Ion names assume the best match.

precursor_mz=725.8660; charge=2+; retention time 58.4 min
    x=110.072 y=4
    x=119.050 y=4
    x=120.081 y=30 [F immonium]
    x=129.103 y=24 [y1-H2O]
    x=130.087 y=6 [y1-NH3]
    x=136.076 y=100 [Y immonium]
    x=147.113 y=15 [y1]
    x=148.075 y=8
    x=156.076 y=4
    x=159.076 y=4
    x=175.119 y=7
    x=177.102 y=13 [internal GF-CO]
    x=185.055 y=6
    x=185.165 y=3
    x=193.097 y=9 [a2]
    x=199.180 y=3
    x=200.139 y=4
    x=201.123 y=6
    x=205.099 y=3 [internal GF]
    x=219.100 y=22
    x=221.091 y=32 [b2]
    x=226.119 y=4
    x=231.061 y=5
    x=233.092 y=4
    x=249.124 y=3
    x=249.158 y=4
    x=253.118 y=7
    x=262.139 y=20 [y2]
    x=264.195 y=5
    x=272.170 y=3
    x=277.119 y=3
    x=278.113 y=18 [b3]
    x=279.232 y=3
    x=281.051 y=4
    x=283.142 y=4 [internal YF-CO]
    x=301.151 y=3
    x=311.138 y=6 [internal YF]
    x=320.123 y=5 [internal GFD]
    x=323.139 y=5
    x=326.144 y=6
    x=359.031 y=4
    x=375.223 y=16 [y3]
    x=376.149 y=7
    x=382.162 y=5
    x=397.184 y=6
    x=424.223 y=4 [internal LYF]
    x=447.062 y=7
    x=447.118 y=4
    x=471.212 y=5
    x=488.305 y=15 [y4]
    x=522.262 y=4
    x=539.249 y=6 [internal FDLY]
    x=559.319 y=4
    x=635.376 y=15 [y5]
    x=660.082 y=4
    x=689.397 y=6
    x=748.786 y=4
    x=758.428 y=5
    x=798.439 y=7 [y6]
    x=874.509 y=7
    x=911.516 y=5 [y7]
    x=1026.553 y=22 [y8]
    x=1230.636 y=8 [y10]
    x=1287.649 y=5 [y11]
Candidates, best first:
1. YGGFDLYFILDK [99%]
Formula: C72H99N13O19
Theoretical neutral mass: 1449.7180 Da
Precursor mass error: -0.4 ppm
Share of listed intensity explained: 65%
Bond coverage: 11 of 11
Organism: Homo sapiens
Neutral mass: 1449.717 Da
Residues the ladder does not order: none

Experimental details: Sample from Homo sapiens. Tandem mass spectra were obtained by HCD.